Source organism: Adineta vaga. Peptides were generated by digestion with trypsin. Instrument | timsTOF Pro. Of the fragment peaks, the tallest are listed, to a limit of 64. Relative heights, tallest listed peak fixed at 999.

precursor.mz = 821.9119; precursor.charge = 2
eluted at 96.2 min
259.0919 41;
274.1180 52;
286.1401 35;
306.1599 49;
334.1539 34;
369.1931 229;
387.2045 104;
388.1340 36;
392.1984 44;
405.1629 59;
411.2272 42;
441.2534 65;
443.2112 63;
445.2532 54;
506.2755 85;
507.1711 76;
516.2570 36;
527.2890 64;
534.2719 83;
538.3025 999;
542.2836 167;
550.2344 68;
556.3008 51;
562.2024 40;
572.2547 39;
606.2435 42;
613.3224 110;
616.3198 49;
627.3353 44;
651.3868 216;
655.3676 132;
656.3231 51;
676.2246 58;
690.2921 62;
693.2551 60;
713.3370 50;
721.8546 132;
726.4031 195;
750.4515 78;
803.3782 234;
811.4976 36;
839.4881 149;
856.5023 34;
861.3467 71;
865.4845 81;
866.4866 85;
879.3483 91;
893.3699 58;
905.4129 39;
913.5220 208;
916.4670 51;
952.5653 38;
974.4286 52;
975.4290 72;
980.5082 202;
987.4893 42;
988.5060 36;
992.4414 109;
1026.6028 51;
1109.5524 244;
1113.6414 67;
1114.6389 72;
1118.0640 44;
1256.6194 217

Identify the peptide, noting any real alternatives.
* ISWFEDDVIPFFK - 99%

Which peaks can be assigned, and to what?
int. SW (274.1180), int. WF-28 (306.1599), int. WF (334.1539), b(3)-18 (369.1931), b(3) (387.2045), int. PFF (392.1984), y(3) (441.2534), int. DDVI (443.2112), a(4) (506.2755), int. FEDD (507.1711), b(4)-18 (516.2570), b(4) (534.2719), y(4) (538.3025), int. SWFE (550.2344), y(5) (651.3868), y(11)-17(2+) (713.3370), y(11)(2+) (721.8546), y(6) (750.4515), y(7) (865.4845), y(7) iso1 (866.4866), b(7) (893.3699), b(8)-18 (974.4286), y(8) (980.5082), b(8) (992.4414), y(9) (1109.5524), y(10) (1256.6194)

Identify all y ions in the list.
y3, y4, y5, y6, y7, y8, y9, y10 and y11.

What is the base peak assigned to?
The peak at m/z 538.3025 is assigned to y(4), which represents the last 4 residues (PFFK), charge 1+.

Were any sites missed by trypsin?
None were missed.

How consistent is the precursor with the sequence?
Error in ppm: +0.8 (calculated m/z 821.9112).